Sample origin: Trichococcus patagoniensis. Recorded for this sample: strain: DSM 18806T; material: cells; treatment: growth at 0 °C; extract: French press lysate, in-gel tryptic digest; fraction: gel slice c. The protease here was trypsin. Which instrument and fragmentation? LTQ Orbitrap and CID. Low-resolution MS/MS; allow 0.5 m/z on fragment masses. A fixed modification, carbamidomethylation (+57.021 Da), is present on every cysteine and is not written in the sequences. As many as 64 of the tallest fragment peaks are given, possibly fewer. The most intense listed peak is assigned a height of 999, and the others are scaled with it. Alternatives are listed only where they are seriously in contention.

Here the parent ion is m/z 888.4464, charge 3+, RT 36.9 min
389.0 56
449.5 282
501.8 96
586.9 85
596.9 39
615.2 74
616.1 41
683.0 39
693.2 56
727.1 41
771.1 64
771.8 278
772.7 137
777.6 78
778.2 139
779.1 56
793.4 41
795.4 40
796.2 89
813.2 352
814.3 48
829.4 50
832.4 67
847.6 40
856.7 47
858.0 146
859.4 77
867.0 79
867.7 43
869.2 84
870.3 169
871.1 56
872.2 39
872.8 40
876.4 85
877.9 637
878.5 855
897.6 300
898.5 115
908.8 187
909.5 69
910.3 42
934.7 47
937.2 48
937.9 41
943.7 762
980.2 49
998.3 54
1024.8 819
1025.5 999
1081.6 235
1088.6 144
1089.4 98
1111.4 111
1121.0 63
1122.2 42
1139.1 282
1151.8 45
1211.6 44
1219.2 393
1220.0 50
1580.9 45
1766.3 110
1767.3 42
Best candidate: LICDIYMPDGTPFAGDPRNNLKR
Estimated confidence: probable, 90%
Theoretical neutral mass: 2662.2996 Da | Explained intensity: 52% | Species: Trichococcus patagoniensis | Order not fixed by the main ion series: G10-D16, P17-R23
Marked peaks:
1025.5: y18++
943.7: y17++
877.9: y16++
1219.2: y21++
813.2: y21+++
897.6: y7
449.5: y7++
1139.1: y20++
771.8: y14++
1081.6: y19++
778.2: b6
898.5: y7 iso1
501.8: b4
869.2: y16-NH3++ or y16-H2O++
615.2: b5
779.1: b6 iso1
829.4: y15++